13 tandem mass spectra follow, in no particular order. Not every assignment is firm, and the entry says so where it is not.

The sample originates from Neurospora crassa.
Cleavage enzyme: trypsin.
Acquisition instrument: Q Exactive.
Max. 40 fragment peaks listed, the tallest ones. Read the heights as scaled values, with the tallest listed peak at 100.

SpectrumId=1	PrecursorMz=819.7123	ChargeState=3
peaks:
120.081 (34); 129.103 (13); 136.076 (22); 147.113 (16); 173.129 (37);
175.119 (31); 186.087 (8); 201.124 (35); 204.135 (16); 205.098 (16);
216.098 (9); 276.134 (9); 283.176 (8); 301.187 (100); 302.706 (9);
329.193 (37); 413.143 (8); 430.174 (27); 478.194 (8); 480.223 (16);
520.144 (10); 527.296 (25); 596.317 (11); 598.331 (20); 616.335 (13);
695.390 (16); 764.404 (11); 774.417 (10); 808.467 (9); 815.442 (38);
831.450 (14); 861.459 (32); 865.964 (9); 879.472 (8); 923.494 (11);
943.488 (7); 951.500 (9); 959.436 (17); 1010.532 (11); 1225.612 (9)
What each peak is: y15^2 at 815.442, y1 at 175.119, imm Y at 136.076, y11^2 at 616.335, y18^2 at 951.500, y16^2 at 865.964
Candidate: (-17.03)-QNSY(+79.97)GNTPSTISMTARPTPSKR - 0.45; (-17.03)-QNS(+79.97)YGNTPSTISMTARPTPSKR - 0.15; none of these - 0.40
Same sequence; the site is what is uncertain.
Observed mass: 2456.115 Da

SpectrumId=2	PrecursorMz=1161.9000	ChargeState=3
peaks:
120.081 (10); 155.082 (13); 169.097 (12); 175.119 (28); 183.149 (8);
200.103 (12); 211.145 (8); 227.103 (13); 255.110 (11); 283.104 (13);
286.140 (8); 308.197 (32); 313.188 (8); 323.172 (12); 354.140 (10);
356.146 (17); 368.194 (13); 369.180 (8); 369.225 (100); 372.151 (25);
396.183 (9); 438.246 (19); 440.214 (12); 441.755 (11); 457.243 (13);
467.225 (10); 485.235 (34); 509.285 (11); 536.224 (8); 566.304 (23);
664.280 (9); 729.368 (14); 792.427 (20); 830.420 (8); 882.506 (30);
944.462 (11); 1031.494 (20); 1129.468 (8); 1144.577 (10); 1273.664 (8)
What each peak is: y3 at 369.225, b6 at 485.235, internal-LPP at 308.197, y1 at 175.119, b5 at 372.151, y6-98 at 566.304, b9 at 792.427, y10-98 at 1031.494, y4-98 at 438.246, y7-98 at 729.368, b4-18 at 283.104, internal-PG at 155.082, a6 at 457.243, internal-AGA at 200.103, y9-98 at 944.462, y5-98 at 509.285, b5-18 at 354.140, y11-98 at 1144.577, b6-18 at 467.225, y6 at 664.280, internal-AGAL at 313.188, y10 at 1129.468, y4 at 536.224, internal-LP at 211.145, internal-LP-28 at 183.149, y8-98 at 830.420
Candidate: GDAGALPPLPGAGSQSAGPGVSALAAALSNTYGAS(+79.97)PPR - 0.90
Mods: phosphorylation on S35
Monoisotopic mass: 3482.6831 Da
Bonds covered: 8 of 37
Organism: Neurospora crassa
Observed mass: 3482.678 Da

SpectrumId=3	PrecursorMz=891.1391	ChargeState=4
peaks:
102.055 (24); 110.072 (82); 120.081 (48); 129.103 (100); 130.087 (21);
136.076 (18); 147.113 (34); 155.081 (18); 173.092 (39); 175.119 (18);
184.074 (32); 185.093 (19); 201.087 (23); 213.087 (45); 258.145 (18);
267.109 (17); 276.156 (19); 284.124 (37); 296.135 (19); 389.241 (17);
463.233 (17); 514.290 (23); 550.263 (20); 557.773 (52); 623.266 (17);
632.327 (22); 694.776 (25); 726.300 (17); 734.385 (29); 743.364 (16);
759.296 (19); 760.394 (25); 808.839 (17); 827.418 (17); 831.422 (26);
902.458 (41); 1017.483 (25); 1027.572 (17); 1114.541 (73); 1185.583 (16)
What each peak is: y1-18 at 129.103, imm H at 110.072, y10 at 1114.541, y10^2 at 557.773, internal-PD at 213.087, y8 at 902.458, a2 at 173.092, internal-APD at 284.124, y1 at 147.113, y7 at 831.422, b13-98^2 at 694.776, y6 at 760.394, y9 at 1017.483, imm E at 102.055, b2 at 201.087, y5 at 632.327, y1-17 at 130.087, internal-PVHES at 550.263, internal-PD-28 at 185.093, b14-98^2 at 759.296, y2 at 276.156, y2-18 at 258.145, internal-PVHE at 463.233, internal-HE at 267.109, y3 at 389.241, b19^3 at 726.300, b15-98^2 at 808.839, y6-17 at 743.364, y11 at 1185.583
Candidate: AEKKDDDDS(+79.97)ESADEVPVHESLAPDAAQNEIEK - 0.45; AEKKDDDDSES(+79.97)ADEVPVHESLAPDAAQNEIEK - 0.45
Same sequence; the site is what is uncertain.
Organism: Neurospora crassa
Observed mass: 3560.527 Da

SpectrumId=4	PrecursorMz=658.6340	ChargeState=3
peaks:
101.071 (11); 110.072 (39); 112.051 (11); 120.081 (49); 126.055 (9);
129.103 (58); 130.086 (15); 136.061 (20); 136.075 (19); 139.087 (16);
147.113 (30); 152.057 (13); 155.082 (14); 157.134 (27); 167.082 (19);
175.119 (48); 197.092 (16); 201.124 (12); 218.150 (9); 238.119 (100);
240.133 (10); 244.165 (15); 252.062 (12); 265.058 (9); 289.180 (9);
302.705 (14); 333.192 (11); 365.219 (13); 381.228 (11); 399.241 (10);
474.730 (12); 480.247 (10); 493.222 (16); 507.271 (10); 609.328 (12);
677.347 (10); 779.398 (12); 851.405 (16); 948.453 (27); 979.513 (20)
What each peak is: imm F at 120.081, y1 at 175.119, imm H at 110.072, y9 at 948.453, b2-18 at 197.092, y8 at 851.405, y9^2 at 474.730, imm Q at 101.071, y4 at 507.271
Candidate: (+42.01)-TAVS(+79.97)LHASHPGSAEFGQR - 0.35; (+42.01)-TAVSLHAS(+79.97)HPGSAEFGQR - 0.15; (+42.01)-T(+79.97)AVSLHASHPGSAEFGQR - 0.10; none of these - 0.40
Same sequence; the site is what is uncertain.
Observed mass: 1972.880 Da

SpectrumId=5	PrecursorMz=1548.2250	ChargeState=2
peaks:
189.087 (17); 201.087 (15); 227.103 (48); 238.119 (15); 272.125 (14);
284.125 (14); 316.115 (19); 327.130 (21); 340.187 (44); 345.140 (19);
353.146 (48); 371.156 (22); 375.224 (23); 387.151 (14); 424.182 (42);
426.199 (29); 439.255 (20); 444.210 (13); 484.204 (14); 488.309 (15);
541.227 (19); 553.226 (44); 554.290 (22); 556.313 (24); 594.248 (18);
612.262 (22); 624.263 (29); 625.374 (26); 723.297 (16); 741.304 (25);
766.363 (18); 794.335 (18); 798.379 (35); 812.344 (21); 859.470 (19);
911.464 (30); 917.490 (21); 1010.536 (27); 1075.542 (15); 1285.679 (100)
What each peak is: y11 at 1285.679, internal-PEI at 340.187, y3 at 375.224, internal-PEIV at 439.255, b4-18 at 345.140, internal-DAE at 316.115, y7 at 859.470, b2 at 189.087, y9 at 1075.542, y4 at 488.309, internal-DAEA at 387.151, internal-AEA at 272.125, b5-18 at 444.210
Candidate: STSSVDAEAPEIVDET(+79.97)VPLSESFHIVEK - 0.30; STSS(+79.97)VDAEAPEIVDETVPLSESFHIVEK - 0.25; S(+79.97)TSSVDAEAPEIVDETVPLSESFHIVEK - 0.20; STS(+79.97)SVDAEAPEIVDETVPLSESFHIVEK - 0.10
Same sequence; the site is what is uncertain.
Organism: Neurospora crassa
Observed mass: 3094.435 Da

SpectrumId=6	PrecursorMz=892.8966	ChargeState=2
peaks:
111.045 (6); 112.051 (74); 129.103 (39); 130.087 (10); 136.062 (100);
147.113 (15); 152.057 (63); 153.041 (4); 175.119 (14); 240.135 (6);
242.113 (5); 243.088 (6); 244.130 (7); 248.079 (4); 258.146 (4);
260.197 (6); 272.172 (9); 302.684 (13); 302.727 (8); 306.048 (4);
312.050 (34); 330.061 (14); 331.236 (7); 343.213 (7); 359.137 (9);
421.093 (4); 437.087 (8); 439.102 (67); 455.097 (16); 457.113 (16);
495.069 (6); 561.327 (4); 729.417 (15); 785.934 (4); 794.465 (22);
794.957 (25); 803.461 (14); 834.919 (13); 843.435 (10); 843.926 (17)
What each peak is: y1-18 at 129.103, y1 at 147.113, y7 at 729.417, y1-17 at 130.087, y3 at 331.236, b2-18 at 240.135, y2 at 260.197, y5 at 561.327, b2 at 258.146
Candidate: KEEGAEGSTS(+79.97)PATEALK - 0.60; KEEGAEGST(+79.97)SPATEALK - 0.15; KEEGAEGS(+79.97)TSPATEALK - 0.10
Same sequence; the site is what is uncertain.
Organism: Neurospora crassa
Observed mass: 1783.779 Da

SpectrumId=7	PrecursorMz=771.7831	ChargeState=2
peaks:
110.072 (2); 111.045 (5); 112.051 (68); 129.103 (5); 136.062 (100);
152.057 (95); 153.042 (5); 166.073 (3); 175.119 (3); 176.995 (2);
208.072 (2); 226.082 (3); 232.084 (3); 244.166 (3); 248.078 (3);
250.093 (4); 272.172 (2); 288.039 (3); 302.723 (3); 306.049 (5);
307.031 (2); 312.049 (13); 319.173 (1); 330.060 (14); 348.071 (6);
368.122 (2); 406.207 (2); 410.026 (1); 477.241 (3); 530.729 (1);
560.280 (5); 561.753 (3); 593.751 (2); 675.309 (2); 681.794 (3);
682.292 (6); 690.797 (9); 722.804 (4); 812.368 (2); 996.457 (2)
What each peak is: y6-64 at 560.280, prec-98^2 at 722.804, y1 at 175.119, y5 at 477.241, y12-98^2 at 593.751, y4 at 406.207, y8-64 at 812.368, y7-64 at 675.309, y10-64 at 996.457, imm H at 110.072, y3 at 319.173, y10^2 at 530.729
Candidate: SGNGS(+79.97)PSHDM(+15.99)ASSGR - 0.85; none of these - 0.15
Mods: phosphorylation on S5 and oxidation on M10
Monoisotopic mass: 1541.5566 Da
Bonds covered: 5 of 14
Organism: Neurospora crassa
Observed mass: 1541.552 Da

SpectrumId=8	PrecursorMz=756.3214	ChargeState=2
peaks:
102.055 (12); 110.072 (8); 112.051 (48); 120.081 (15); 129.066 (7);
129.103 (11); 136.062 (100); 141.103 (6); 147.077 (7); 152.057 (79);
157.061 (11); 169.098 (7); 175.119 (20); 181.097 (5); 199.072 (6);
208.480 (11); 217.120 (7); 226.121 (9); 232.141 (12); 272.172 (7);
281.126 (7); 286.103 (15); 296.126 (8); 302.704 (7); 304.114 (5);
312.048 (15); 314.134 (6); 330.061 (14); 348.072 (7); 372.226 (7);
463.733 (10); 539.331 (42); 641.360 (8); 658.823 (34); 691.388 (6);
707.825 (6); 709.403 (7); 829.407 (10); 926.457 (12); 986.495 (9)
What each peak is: y5 at 539.331, y1 at 175.119, b3-18 at 286.103, imm E at 102.055, y2 at 232.141, b2-18 at 157.061, a2 at 147.077, y7-98 at 709.403, b3 at 304.114
Candidate: SSEADNTTS(+79.97)PPIGR - 0.70; SSEADNTT(+79.97)SPPIGR - 0.20; none of these - 0.10
Same sequence; the site is what is uncertain.
Organism: Neurospora crassa
Observed mass: 1510.628 Da

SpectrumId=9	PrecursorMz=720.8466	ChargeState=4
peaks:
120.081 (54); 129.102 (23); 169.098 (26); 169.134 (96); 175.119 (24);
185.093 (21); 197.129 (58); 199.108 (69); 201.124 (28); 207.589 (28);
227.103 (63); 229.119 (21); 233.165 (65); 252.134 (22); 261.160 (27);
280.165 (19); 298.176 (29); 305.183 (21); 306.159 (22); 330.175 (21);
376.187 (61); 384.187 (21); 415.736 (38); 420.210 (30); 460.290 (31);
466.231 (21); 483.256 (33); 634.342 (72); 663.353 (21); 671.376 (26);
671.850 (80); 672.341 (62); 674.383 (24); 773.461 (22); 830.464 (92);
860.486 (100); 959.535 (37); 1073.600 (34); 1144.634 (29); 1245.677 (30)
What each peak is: y8 at 830.464, y6 at 634.342, a2 at 233.165, b3 at 376.187, imm F at 120.081, y8^2 at 415.736, y4 at 420.210, internal-PVT at 298.176, b2 at 261.160, y1-18 at 129.102, y3 at 305.183, internal-PVT-18 at 280.165
Candidate: IFDLADQRPATS(+79.97)PSGTSPEPVTIDASK - 0.30; IFDLADQRPATSPSGTS(+79.97)PEPVTIDASK - 0.15; IFDLADQRPAT(+79.97)SPSGTSPEPVTIDASK - 0.05; none of these - 0.50
Same sequence; the site is what is uncertain.
Observed mass: 2879.357 Da

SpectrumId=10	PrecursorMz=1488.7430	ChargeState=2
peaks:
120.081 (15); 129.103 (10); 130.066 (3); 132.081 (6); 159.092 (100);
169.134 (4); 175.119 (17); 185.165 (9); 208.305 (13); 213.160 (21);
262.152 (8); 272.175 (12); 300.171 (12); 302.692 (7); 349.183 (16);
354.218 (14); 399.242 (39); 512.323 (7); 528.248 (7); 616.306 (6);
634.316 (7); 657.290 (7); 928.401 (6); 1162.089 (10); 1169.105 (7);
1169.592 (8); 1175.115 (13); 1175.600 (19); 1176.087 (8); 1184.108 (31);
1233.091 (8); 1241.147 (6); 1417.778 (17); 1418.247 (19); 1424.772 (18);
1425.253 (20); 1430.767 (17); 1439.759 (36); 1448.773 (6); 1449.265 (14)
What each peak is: imm W at 159.092, b3 at 399.242, prec-98^2 at 1439.759, y23-98^2 at 1184.108, b2 at 213.160, y1 at 175.119, y3 at 349.183, imm F at 120.081, internal-LW-28 at 272.175, internal-LW at 300.171, a2 at 185.165, y23^2 at 1233.091, y2 at 262.152, internal-PPFGEE at 657.290, internal-PPFGE at 528.248, b4 at 512.323, y6 at 634.316, y6-18 at 616.306
Candidate: VLWLPPFGEETTSPVAAT(+79.97)PIRPSTSSR - 0.40; VLWLPPFGEETTS(+79.97)PVAATPIRPSTSSR - 0.30; VLWLPPFGEET(+79.97)TSPVAATPIRPSTSSR - 0.05; VLWLPPFGEETTSPVAATPIRPS(+79.97)TSSR - 0.05; none of these - 0.20
Same sequence; the site is what is uncertain.
Observed mass: 2975.471 Da

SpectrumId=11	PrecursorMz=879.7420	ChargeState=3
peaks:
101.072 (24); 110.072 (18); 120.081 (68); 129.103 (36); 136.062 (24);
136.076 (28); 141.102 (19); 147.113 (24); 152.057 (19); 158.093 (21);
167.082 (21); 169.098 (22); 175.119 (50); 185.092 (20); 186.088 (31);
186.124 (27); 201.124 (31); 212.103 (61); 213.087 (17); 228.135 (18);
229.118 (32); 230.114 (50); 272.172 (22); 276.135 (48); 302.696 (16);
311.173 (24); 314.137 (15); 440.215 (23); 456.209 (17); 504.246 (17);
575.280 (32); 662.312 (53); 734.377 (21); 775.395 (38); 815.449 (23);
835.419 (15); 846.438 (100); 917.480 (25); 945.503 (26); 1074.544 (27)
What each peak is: y8 at 846.438, imm F at 120.081, internal-PN at 212.103, y6 at 662.312, y1 at 175.119, internal-FQ at 276.135, y7 at 775.395, b2 at 229.118, y5 at 575.280, a2 at 201.124, y10 at 1074.544, y9 at 945.503, imm Q at 101.072, internal-PNV at 311.173, internal-PNVE at 440.215, y1-17 at 158.093, internal-SP-18 at 167.082, internal-SP at 185.092, internal-QV at 228.135, b4 at 504.246
Candidate: EVFQVQSGS(+79.97)PNPNVEVAISPSSER - 0.65; EVFQVQS(+79.97)GSPNPNVEVAISPSSER - 0.20
Same sequence; the site is what is uncertain.
Organism: Neurospora crassa
Observed mass: 2636.204 Da

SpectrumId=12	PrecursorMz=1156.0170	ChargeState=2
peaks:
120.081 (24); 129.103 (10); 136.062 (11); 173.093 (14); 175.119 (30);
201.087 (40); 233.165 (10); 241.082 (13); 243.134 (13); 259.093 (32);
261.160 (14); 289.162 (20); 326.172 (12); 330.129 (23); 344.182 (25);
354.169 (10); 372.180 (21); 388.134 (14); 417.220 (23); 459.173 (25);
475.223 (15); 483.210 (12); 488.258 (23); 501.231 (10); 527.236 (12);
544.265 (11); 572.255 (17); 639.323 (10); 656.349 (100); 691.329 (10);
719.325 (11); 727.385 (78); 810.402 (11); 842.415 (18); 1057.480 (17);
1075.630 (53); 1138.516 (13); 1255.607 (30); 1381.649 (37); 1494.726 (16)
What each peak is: y6 at 656.349, y7 at 727.385, b2 at 201.087, y14-98 at 1381.649, internal-EE at 259.093, y1 at 175.119, y12 at 1255.607, b4 at 459.173, imm F at 120.081, b3 at 330.129, y3 at 417.220, y4 at 488.258, y2 at 289.162, y8 at 842.415, b5 at 572.255, y15-98 at 1494.726, internal-EEE at 388.134, internal-LF at 261.160, a2 at 173.093, internal-EE-18 at 241.082, internal-EL at 243.134, a5 at 544.265, b6 at 719.325, internal-LF-28 at 233.165, y14-98^2 at 691.329, y6-17 at 639.323
Candidate: AEEELFLGS(+79.97)PTSQDAPAAQNR - 0.98
Mods: phosphorylation on S9
Monoisotopic mass: 2310.0165 Da
Bonds covered: 13 of 20
Organism: Neurospora crassa
Observed mass: 2310.019 Da

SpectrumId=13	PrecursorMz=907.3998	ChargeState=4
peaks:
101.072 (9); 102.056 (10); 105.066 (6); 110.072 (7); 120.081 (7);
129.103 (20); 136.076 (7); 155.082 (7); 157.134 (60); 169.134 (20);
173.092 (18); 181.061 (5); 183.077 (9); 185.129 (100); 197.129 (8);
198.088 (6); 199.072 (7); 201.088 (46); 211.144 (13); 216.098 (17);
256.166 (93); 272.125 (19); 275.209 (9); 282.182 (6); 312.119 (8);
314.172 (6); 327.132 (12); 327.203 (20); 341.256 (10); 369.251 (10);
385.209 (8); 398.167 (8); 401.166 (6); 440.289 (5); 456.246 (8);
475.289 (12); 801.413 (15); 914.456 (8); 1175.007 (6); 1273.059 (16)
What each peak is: b2 at 185.129, b3 at 256.166, a2 at 157.134, internal-AE at 201.088, internal-PV-28 at 169.134, y1-18 at 129.103, internal-AEA at 272.125, internal-AE-28 at 173.092, internal-SQ at 216.098, y24-98^2 at 1273.059, y7 at 801.413, internal-PND at 327.132, y4 at 475.289, imm E at 102.056, b4 at 369.251, a4 at 341.256, imm Q at 101.072, y2 at 275.209, internal-AE-18 at 183.077, internal-APND at 398.167, internal-PV at 197.129, internal-ALAE at 385.209, imm H at 110.072, internal-SQ-18 at 198.088, internal-AEAE at 401.166, b22-18^2 at 1175.007, internal-LAE at 314.172, b5 at 440.289
Candidate: ALALAEAESQPVTES(+79.97)EAAHDEHEDSGAPNDAEKK - 0.25; ALALAEAESQPVTESEAAHDEHEDS(+79.97)GAPNDAEKK - 0.20; ALALAEAESQPVT(+79.97)ESEAAHDEHEDSGAPNDAEKK - 0.15; none of these - 0.40
Same sequence; the site is what is uncertain.
Observed mass: 3625.570 Da